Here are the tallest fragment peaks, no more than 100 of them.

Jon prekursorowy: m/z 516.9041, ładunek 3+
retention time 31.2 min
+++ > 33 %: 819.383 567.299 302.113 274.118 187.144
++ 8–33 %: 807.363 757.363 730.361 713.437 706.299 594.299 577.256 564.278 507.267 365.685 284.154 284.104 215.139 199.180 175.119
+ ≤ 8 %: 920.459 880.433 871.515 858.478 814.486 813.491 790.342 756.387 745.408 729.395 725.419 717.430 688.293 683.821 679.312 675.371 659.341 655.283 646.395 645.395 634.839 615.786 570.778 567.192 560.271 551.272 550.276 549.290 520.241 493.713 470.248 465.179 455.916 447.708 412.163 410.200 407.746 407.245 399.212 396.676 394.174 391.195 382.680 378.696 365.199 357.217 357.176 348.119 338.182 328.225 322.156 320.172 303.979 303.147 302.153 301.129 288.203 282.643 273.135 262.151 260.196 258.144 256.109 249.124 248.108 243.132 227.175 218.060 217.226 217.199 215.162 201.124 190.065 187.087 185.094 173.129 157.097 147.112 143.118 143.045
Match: HYEPGAHYSGFAGR
P(correct): 0.90
Theoretical neutral mass: 1547.6906 Da | Share of listed intensity explained: 10% | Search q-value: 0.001 | Protein's organism: Bos taurus
Peaks accounted for: y1 at 175.119, a2 at 273.135, b2 at 301.129, b7++ at 396.676, b3-H2O at 412.163, y8++ at 447.708, y5 at 507.267, y11-H2O++ at 551.272, y11++ at 560.271, y6 at 594.299, y12-H2O++ at 615.786, b6 at 655.283, y7 at 757.363
Further peaks fit a co-eluting peptide: DWYPAHSR, 2+, precursor 516.24. Ions: y2 at 262.151, b2 at 302.113, y3 at 399.212, b3 at 465.179, y4 at 470.248, y5 at 567.299, y6 at 730.361

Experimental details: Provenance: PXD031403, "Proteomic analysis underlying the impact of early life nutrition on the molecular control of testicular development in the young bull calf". This one is from Bos taurus. Proteolysis: trypsin. Instrument: Q Exactive, HCD.